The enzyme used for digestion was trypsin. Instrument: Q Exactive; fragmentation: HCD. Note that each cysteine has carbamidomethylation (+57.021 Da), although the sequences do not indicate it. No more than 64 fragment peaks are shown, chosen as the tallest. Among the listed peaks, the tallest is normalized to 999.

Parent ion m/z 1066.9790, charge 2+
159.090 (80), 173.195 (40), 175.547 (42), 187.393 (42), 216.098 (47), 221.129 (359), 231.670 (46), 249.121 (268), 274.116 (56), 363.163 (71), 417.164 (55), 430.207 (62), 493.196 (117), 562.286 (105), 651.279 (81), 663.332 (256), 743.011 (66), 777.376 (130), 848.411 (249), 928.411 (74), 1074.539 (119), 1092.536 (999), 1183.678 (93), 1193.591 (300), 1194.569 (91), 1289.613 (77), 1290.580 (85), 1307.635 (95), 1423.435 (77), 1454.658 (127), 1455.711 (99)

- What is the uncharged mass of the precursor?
  The m/z less the proton mass (1.00728), all multiplied by 2, is 2131.943 Da.

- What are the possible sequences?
  TFEDWFNTPFANTGTQEK
Reliability: 0.99
Alternative assignments: none close

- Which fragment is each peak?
  m/z 159.090: W immonium
m/z 216.098: int. NT
m/z 221.129: a2
m/z 249.121: b2
m/z 430.207: int. PFAN
m/z 493.196: b4
m/z 562.286: y5
m/z 663.332: y6
m/z 777.376: y7
m/z 848.411: y8
m/z 1074.539: y10-H2O
m/z 1092.536: y10
m/z 1193.591: y11
m/z 1289.613: y12-H2O
m/z 1307.635: y12

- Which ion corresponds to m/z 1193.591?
  m/z 1193.591 is assigned as y11, that is, the last 11 residues (TPFANTGTQEK), charge 1+.

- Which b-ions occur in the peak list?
  b2 and b4.

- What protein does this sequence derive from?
  Nuclear protein STH1/NPS1 (STH1, P32597), residues 654 to 671.

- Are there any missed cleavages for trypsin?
  Zero.